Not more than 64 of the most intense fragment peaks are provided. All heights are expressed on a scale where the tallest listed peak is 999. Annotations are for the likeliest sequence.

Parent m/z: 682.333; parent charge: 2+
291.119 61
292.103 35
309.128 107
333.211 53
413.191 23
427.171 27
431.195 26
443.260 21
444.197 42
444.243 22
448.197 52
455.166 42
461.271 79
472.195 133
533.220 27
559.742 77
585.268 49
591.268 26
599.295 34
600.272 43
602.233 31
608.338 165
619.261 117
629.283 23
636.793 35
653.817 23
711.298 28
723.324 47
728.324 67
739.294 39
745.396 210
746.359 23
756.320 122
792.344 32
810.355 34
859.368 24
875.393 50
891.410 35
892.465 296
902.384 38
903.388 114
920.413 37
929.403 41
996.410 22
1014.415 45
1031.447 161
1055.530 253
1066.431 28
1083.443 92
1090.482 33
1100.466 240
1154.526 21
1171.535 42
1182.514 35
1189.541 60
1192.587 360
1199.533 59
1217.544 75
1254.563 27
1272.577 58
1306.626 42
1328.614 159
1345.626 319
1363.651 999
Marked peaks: 333.211: y3 | 461.271: y4 | 608.338: y5 | 745.396: y6 | 892.465: y7 | 1055.530: y8 | 1192.587: y9 | 1306.626: y10 | 653.817: y10^2 | 309.128: b3 | 472.195: b4 | 619.261: b5 | 756.320: b6 | 903.388: b7 | 1031.447: b8 | 559.742: b9^2 | 1217.544: b10 | 443.260: y4-H2O | 444.243: y4-NH3 | 291.119: b3-H2O | 292.103: b3-NH3 | 455.166: b4-NH3 | 602.233: b5-NH3 | 739.294: b6-NH3 | 1014.415: b8-NH3 | 1100.466: b9-H2O | 1199.533: b10-H2O | 600.272: b10-H2O^2 | 444.197: a4 | 591.268: a5 | 728.324: a6 | 875.393: a7 | 1363.651: parent | 413.191: int HFQ | 448.197: int HYF
Proposed sequence: GNHYFHFQSVK
Match confidence: almost certain
Also possible: none
Mods: none
Molecular formula: C64H86N18O16
Monoisotopic mass: 1362.6469 Da
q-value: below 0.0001
Precursor neutral mass: 1362.651 Da
Order taken from the database: none

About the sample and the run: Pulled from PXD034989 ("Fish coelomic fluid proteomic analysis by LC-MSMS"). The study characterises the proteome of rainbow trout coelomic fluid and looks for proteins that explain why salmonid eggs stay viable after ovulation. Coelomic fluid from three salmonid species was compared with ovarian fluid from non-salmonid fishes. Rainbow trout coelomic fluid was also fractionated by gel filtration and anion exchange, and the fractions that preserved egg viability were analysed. The digesting enzyme was trypsin. Recorded on timsTOF Pro.